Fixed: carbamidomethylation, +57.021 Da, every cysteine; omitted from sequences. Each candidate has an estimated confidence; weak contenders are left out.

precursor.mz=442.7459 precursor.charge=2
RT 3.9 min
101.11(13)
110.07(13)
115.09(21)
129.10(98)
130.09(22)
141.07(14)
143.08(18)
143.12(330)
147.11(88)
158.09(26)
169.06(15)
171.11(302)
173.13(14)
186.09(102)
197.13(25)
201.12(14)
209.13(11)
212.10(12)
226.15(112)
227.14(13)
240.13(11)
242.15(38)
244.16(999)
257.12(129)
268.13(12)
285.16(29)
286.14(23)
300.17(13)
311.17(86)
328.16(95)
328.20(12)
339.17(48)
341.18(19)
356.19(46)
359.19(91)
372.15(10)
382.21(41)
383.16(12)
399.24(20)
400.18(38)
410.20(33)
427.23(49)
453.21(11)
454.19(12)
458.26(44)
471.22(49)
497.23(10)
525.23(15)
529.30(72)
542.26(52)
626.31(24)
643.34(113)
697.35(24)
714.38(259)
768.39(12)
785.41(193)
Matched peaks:
101.11	immonium K
115.09	internal AA-28
129.10	y1-18
130.09	y1-17
143.08	internal AA
143.12	a2
147.11	y1
158.09	internal AN-28
171.11	b2
186.09	internal AN
226.15	y2-18
227.14	y2-17
242.15	b3
244.16	y2
257.12	internal AAN
285.16	internal NAV
286.14	internal AVD
328.16	internal AANA
328.20	a4
339.17	b4-17
341.18	y3-18
356.19	b4
359.19	y3
399.24	a5
400.18	internal NAVD
410.20	b5-17
427.23	b5
458.26	y4
529.30	y5
626.31	y6-17
643.34	y6
697.35	y7-17
714.38	y7
768.39	y8-17
785.41	y8
Call: VAANAVDPK
Posterior probability: 0.99
PTMs: none
Formula: C38H65N11O13
Calculated monoisotopic mass: 883.4763 Da
Precursor mass error: +1.0 ppm
Bond coverage: 8 of 8
Residues whose order the peaks leave open: none

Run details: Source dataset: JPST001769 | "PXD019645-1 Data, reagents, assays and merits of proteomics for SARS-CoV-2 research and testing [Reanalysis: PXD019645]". Protein digestion was performed with trypsin. Instrument used: Orbitrap Fusion Lumos.